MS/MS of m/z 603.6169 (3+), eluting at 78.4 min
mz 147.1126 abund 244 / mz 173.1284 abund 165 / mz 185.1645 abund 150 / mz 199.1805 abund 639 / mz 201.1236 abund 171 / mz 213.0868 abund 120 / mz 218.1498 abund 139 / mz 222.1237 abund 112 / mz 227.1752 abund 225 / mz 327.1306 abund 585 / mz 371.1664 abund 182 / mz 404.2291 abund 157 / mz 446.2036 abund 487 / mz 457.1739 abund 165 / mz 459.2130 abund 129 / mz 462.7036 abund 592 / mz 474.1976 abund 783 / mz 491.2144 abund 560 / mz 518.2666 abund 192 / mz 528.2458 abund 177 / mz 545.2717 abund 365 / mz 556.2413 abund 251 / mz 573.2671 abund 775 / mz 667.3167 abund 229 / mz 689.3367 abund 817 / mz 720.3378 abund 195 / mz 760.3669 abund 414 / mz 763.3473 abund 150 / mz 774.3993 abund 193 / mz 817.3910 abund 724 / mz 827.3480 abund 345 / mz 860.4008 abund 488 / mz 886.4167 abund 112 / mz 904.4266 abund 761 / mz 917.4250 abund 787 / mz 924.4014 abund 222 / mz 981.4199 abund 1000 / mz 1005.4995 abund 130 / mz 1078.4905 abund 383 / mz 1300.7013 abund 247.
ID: PDNFVFGQSGAGNNWAK
Confidence: 99%
Backbone bonds with an ion: 13 of 16
Measured neutral mass: 1807.829 Da
Order not fixed by the main ion series: P1-D2, G7-Q8, G12-N13
Labelled peaks:
- 147.1126: y(1)
- 201.1236: y(2)-NH3
- 213.0868: b(2)
- 218.1498: y(2)
- 327.1306: b(3)
- 404.2291: y(3)
- 446.2036: a(4)
- 457.1739: b(4)-NH3
- 474.1976: b(4)
- 518.2666: y(4)
- 545.2717: a(5)
- 556.2413: b(5)-NH3
- 573.2671: b(5)
- 689.3367: y(6)
- 720.3378: b(6)
- 760.3669: y(7)
- 817.3910: y(8)
- 886.4167: y(9)-H2O
- 904.4266: y(9)

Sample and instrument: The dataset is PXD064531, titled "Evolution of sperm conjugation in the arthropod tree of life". Recorded for this sample: organism: Cuerna striata; material: spermatostyles (pooled from several males); extract: SDS-PAGE gel slice, in-gel tryptic digest; fraction: gel slice 2. The proteins were cleaved with trypsin. Instrument: Orbitrap Fusion Lumos.